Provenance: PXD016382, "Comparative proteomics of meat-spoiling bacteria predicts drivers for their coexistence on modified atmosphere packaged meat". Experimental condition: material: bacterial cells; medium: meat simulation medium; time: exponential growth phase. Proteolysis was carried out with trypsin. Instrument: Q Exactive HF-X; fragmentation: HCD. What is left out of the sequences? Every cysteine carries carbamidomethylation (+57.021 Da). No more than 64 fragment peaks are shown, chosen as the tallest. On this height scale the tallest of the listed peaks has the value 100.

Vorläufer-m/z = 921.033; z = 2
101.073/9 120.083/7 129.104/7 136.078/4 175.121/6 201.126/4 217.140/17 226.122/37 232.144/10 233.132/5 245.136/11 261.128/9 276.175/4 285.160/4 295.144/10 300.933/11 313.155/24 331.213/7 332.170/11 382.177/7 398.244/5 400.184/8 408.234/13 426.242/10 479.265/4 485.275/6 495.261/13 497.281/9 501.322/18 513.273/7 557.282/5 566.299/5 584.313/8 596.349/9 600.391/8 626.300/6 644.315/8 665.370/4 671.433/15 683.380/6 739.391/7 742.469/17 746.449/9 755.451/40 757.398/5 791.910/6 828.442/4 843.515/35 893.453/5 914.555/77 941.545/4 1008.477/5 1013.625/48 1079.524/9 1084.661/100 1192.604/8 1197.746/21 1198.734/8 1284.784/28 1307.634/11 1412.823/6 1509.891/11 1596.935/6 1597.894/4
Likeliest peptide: MISPQSIAVATAAVGLVGR - 99%
Modified residues: none; Monoisotopic mass: 1840.0241 Da; Species: Brochothrix thermosphacta
Assigned peaks:
101.073: imm. Q
175.121: y1
201.126: internal-IS
217.140: a2
226.122: internal-PQ
232.144: y2
245.136: b2
295.144: internal-SPQ-18
313.155: internal-SPQ
331.213: y3
332.170: b3
426.242: internal-ISPQ
497.281: internal-PQSIA
501.322: y5
557.282: b5
596.349: internal-PQSIAV
600.391: y6
626.300: b6-18
644.315: b6
671.433: y7
739.391: b7-18
742.469: y8
746.449: y16-18^2
755.451: y16^2
757.398: b7
828.442: b8
843.515: y9
914.555: y10
1013.625: y11
1084.661: y12
1197.746: y13
1284.784: y14
1509.891: y16
1596.935: y17